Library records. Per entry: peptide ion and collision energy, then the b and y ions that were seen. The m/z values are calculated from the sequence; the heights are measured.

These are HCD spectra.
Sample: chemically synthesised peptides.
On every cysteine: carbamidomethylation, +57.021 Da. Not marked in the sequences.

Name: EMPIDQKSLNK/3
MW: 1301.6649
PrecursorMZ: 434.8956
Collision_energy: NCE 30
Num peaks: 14
147.113 15 y1+
261.090 6 b2+
261.156 14 y2+
295.187 2 y5++
359.216 11 y6++
374.240 4 y3+
416.730 22 y7++
461.272 26 y4+
473.272 23 y8++
521.798 100 y9++
589.367 9 y5+
717.425 11 y6+
832.452 49 y7+
945.536 14 y8+

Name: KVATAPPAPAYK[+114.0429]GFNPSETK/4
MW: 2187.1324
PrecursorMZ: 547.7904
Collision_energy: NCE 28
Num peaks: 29
147.113 3 y1+
248.160 9 y2+
281.148 7 y5++
284.676 29 b6++
333.203 11 b7++
338.169 1 y6++
368.721 4 b8++
377.203 1 y3+
400.255 1 b4+
464.235 3 y4+
471.293 60 b5+
484.909 8 y12+++
534.298 2 b11++
561.288 34 y5+
568.345 30 b6+
573.290 7 y15+++
642.815 9 y10++
654.330 2 y18+++
675.331 8 y6+
678.333 5 y11++
726.859 100 y12++
736.435 26 b8+
762.378 10 y13++
810.904 15 y14++
822.399 2 y7+
859.431 3 y15++
879.421 13 y8+
1121.559 4 y9+
1284.622 2 y10+

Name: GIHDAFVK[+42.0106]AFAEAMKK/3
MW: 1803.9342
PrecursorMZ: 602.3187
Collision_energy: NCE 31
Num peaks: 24
147.113 21 y1+
171.113 3 b2+
275.208 17 y2+
308.172 6 b3+
370.690 3 b7++
412.720 18 y7++
423.199 6 b4+
455.743 25 b8++
477.285 26 y4+
491.261 7 b9++
494.236 24 b5+
533.292 22 y9++
606.328 34 y5+
641.304 63 b6+
656.360 5 y11++
677.365 83 y6+
740.373 79 b7+
749.392 14 y13++
817.922 21 y14++
824.433 91 y7+
895.471 100 y8+
910.478 24 b8+
981.515 38 b9+
1065.576 26 y9+

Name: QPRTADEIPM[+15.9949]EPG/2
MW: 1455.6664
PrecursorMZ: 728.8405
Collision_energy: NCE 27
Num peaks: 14
173.092 62 y2+
302.135 7 y3+
382.220 1 b3+
504.759 2 b9++
546.223 72 y5+
554.305 1 b5+
578.277 4 b10++
642.798 6 b11++
659.307 3 y6+
669.331 7 b6+
798.374 25 b7+
911.458 100 b8+
1155.546 10 b10+
1284.589 31 b11+

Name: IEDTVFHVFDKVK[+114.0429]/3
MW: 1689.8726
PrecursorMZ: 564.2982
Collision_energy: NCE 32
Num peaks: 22
243.134 52 b2+
261.156 92 y1+
358.161 7 b3+
360.224 38 y2+
421.706 4 b7++
459.209 2 b4+
488.319 27 y3+
493.775 50 y7++
567.309 39 y8++
603.346 21 y4+
616.843 13 y9++
667.367 28 y10++
705.345 2 b6+
715.869 13 b12++
724.880 100 y11++
750.414 74 y5+
789.402 97 y12++
842.404 1 b7+
849.483 47 y6+
986.542 38 y7+
1133.610 18 y8+
1232.679 1 y9+

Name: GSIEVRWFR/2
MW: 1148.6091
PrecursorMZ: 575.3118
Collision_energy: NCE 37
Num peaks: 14
145.061 8 b2+
175.119 100 y1+
258.145 10 b3+
322.187 14 y2+
332.688 3 y4++
382.222 72 y5++
387.187 15 b4+
503.285 9 y7++
508.267 38 y3+
546.801 4 y8++
642.357 28 b6+
828.436 11 b7+
892.479 5 y6+
975.505 16 b8+

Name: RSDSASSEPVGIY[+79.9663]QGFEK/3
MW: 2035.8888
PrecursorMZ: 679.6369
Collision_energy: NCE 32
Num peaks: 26
147.113 4 y1+
276.155 3 y2+
359.167 4 b3+
410.675 3 b8++
423.224 3 y3+
446.199 3 b4+
459.202 4 b9++
480.245 10 y4+
482.712 4 y7++
511.223 11 y8++
517.237 7 b5+
537.247 2 b11++
560.757 3 y9++
604.269 13 b6+
608.304 9 y5+
609.284 41 y10++
691.301 16 b7+
820.343 100 b8+
851.333 35 y6+
964.418 8 y7+
1016.464 14 b10+
1021.439 64 y8+
1073.486 9 b11+
1120.507 11 y9+
1186.570 1 b12+
1217.560 15 y10+

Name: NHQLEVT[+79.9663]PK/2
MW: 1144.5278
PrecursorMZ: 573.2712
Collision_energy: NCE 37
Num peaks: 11
147.113 16 y1+
244.166 100 y2+
252.109 94 b2+
380.168 27 b3+
425.180 5 y3+
493.252 12 b4+
622.294 15 b5+
653.291 3 y5+
721.363 4 b6+
766.375 14 y6+
894.433 2 y7+

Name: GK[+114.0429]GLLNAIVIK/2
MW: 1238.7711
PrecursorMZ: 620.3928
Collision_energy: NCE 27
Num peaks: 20
147.113 8 y1+
260.197 11 y2+
300.167 30 b2+
357.188 4 b3+
359.265 11 y3+
470.272 9 b4+
472.349 4 y4+
490.798 1 b9++
543.386 5 y5+
583.356 8 b5+
591.882 19 y10++
657.429 13 y6+
697.399 2 b6+
768.436 4 b7+
770.513 27 y7+
881.520 10 b8+
883.598 13 y8+
940.619 100 y9+
980.589 11 b9+
1093.673 6 b10+

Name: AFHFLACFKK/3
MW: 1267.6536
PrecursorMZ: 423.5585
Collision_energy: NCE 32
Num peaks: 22
147.113 50 y1+
211.642 5 y3++
219.113 11 b2+
252.124 1 b4++
275.208 61 y2+
291.657 19 y4++
308.666 1 b5++
327.176 10 y5++
356.172 100 b3+
383.718 9 y6++
422.276 55 y3+
457.252 14 y7++
503.240 48 b4+
525.781 53 y8++
582.307 71 y4+
599.315 5 y9++
616.324 33 b5+
653.344 75 y5+
687.361 14 b6+
766.428 38 y6+
847.392 2 b7+
913.496 35 y7+

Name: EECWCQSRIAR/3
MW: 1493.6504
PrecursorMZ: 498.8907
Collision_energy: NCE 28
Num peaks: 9
175.119 3 y1+
259.092 3 b2+
301.690 8 y5++
359.240 2 y3+
365.720 20 y6++
445.735 92 y7++
538.775 100 y8++
618.790 72 y9++
683.311 6 y10++

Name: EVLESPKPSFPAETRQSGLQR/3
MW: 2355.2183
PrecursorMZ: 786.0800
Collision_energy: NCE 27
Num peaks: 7
229.118 22 b2+
473.265 22 y8++
787.408 67 y14++
899.982 100 y16++
943.498 44 y17++
1008.019 33 y18++
1064.561 11 y19++

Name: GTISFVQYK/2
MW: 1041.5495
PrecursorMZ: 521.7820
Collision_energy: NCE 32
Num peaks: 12
147.113 4 y1+
159.076 11 b2+
272.160 1 b3+
310.176 18 y2+
342.689 1 y5++
359.193 3 b4+
438.235 15 y3+
442.747 3 y7++
537.303 20 y4+
684.372 36 y5+
771.404 100 y6+
884.488 21 y7+

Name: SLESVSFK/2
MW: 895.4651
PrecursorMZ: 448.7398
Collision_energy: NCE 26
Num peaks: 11
147.113 7 y1+
201.123 38 b2+
294.181 7 y2+
330.166 4 b3+
381.213 21 y3+
405.224 3 y7++
417.198 2 b4+
480.282 7 y4+
567.314 38 y5+
696.356 100 y6+
809.440 4 y7+